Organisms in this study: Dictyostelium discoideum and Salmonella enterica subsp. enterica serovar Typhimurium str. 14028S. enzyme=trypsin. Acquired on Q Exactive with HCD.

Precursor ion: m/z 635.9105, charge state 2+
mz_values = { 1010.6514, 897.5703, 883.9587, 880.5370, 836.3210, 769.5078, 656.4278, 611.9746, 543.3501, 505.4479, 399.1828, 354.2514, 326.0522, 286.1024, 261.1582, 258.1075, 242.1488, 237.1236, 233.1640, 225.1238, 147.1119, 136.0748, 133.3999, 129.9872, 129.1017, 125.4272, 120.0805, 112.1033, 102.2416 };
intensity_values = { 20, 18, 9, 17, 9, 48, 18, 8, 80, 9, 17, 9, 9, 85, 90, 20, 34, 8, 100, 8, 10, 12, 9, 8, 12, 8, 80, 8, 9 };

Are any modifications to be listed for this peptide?
No modifications to list.

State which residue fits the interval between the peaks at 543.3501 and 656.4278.
The spacing comes out at 113.0777. That corresponds to leucine or isoleucine (L/I), residue mass 113.0841.

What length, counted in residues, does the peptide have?
Residues: 11.

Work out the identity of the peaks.
y1 +K = 147.1119, y5 = 543.3501, y6 +L = 656.4278, y7 +L = 769.5078, y8 +Q = 897.5703, y9 +I = 1010.6514, b2 +FL = 261.1582, y1-H2O = 129.1017, y8-NH3 = 880.5370, a2 = 233.1640, internal IQ = 242.1488, imm F = 120.0805

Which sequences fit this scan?
FLIQLLPSLVK (confident)

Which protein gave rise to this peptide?
HEAT repeat-containing protein 1 homolog (heatr1, Q54ML4, Dictyostelium discoideum), residues 1330 to 1340.

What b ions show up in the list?
b2.